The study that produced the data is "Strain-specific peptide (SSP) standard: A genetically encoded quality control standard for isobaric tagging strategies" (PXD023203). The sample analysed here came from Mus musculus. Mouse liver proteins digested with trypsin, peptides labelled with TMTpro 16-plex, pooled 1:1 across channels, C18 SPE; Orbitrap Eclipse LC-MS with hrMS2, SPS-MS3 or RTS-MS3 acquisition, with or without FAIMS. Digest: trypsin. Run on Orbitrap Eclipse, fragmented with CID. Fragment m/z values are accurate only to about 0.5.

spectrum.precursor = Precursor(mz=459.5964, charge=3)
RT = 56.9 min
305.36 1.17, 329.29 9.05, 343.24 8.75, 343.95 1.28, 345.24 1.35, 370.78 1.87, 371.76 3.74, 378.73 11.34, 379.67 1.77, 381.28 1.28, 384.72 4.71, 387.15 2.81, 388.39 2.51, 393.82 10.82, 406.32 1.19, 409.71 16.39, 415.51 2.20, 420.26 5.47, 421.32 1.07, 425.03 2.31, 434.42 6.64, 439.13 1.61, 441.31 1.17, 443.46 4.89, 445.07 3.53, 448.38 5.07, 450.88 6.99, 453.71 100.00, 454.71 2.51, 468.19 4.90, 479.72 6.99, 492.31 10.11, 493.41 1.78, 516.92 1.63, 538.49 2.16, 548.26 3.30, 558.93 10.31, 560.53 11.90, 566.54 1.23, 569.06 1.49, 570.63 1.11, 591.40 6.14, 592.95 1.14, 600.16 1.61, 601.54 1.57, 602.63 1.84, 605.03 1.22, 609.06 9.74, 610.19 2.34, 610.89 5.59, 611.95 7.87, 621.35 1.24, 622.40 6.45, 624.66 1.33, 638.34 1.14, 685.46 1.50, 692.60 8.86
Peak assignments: 492.31 = y4, 591.40 = y5, 692.60 = y6, 415.51 = y7(2+), 548.26 = b2, 343.24 = b3(2+), 393.82 = b4(2+), 453.71 = parent-H2O(3+), 493.41 = y4 iso1
Top candidate: [+304.2071]-WGHTVFVAR 99%
Modifications: a TMTpro tag on the N-terminus
Formula: C59[13C]7H98N16[15N]2O14
Theoretical neutral mass: 1375.7685 Da
Share of listed intensity explained: 45%
Bond coverage: 4 of 8
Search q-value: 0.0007
Source protein: Aspartate dehydrogenase domain-containing protein (Aspdh, Q9DCQ2)
Location: 121-129
Organism: Mus musculus
Stretches of unproven order: W1-G2, F6-R9